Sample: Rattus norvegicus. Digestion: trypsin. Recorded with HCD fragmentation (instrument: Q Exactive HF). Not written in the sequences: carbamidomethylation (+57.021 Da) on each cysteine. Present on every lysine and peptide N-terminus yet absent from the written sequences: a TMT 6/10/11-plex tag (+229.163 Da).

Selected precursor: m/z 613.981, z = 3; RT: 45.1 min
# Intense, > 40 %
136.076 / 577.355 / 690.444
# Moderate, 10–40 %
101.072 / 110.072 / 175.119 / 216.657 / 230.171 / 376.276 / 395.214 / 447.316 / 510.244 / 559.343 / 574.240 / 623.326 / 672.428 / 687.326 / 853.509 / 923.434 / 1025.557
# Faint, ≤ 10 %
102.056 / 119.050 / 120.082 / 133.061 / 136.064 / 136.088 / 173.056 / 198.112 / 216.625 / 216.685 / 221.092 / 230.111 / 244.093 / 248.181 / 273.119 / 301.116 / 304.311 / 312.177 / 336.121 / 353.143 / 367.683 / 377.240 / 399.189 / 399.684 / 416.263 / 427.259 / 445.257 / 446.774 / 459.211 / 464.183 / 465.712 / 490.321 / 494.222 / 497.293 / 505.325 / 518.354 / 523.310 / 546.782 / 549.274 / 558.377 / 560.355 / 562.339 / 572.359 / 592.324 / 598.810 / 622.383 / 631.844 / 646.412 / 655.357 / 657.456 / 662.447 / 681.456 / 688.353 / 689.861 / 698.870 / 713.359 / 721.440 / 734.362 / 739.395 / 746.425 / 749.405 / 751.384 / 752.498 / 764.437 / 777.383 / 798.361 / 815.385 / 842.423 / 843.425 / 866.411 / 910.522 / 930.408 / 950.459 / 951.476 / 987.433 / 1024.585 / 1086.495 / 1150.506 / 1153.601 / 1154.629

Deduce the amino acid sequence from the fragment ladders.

A neutral mass of 1838.921 Da follows from the precursor at m/z 613.981 with charge 3+.

The y-ion series, read from the C-terminus, with a start of 19.018 (water plus a proton):
y1 175.119: +156.101 = R
y2 312.177: +137.058 = H
y3 459.211: +147.034 = M(+15.99)
y4 574.240: +115.029 = D
y5 687.326: +113.086 = L/I
y6 815.385: +128.059 = Q
y7 930.408: +115.023 = D
y8 987.433: +57.025 = G
y9 1150.506: +163.073 = Y
Intact peptide (MH+) less the final y ion: 689.42 = a gap, left open

The b series is read from the N-terminus and starts from a proton (1.007):
b1 377.240: +376.233 = F with the terminal +229.16
b2 490.321: +113.081 = L/I
b3 577.355: +87.034 = S
b4 690.444: +113.089 = L/I
b5 853.509: +163.065 = Y
b6 910.522: +57.013 = G
b7 1025.557: +115.035 = D
b8 1153.601: +128.044 = Q

The spectrum is assigned to FLSLYGDQLDM[+15.9949]HR, calculated mass 1838.919 Da. The mass differences alone cannot distinguish L from I.

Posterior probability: 99%
Identified fragments:
immonium Q 101.072
immonium H 110.072
immonium F 120.082
immonium Y 136.076
int(GD) 173.056
y1 175.119
y3-CH4SO²⁺ 198.112
int(YG) 221.092
y3²⁺ 230.111
whole tag 230.171
int(DQ) 244.093
int(GDQ) 301.116
y2 312.177
int(YGD) 336.121
b1 377.240
y3-CH4SO 395.214
y6-H2O²⁺ 399.189
y6-NH3²⁺ 399.684
y3 459.211
y7²⁺ 465.712
b2 490.321
y8²⁺ 494.222
y4-CH4SO 510.244
b3-H2O 559.343
y4 574.240
b3 577.355
y5-CH4SO 623.326
a4 662.447
b4-H2O 672.428
y5 687.326
b4 690.444
y6-CH4SO 751.384
y6-NH3 798.361
y6 815.385
b5 853.509
y7-CH4SO 866.411
b6 910.522
y8-CH4SO 923.434
y7 930.408
y8 987.433
b7 1025.557
y9-CH4SO 1086.495
y9 1150.506
b8 1153.601